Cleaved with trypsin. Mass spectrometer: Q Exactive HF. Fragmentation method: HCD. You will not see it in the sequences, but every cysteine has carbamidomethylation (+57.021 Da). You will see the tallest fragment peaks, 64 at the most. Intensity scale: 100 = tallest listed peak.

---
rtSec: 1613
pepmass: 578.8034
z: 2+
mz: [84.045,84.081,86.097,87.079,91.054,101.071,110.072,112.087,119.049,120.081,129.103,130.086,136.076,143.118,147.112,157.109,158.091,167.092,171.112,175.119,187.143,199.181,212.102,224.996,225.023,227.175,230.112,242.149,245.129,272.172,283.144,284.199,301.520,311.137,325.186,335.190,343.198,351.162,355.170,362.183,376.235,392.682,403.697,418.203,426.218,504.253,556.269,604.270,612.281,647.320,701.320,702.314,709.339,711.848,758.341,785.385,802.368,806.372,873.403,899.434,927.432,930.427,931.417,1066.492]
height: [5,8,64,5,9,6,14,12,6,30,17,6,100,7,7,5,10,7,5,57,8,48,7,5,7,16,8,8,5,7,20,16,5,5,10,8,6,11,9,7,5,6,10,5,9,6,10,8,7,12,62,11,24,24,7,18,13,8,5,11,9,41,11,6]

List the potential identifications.
LLGATPGEQDR - 99%

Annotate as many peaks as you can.
84.045,imm E-H2O
86.097,imm L/I
101.071,imm Q
112.087,imm R-NH3
157.109,y1-H2O
158.091,y1-NH3
175.119,y1
199.181,a2
212.102,internal GAT-H2O
227.175,b2
230.112,internal GAT
242.149,internal LGA
284.199,b3
343.198,internal LGAT
351.162,y6^2
392.682,y7-H2O^2
418.203,y3
604.270,y5
701.320,y6
802.368,y7
873.403,y8
930.427,y9

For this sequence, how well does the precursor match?
Calculation gives m/z 578.8015, hence an error of +3.3 ppm.

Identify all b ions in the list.
b2 and b3.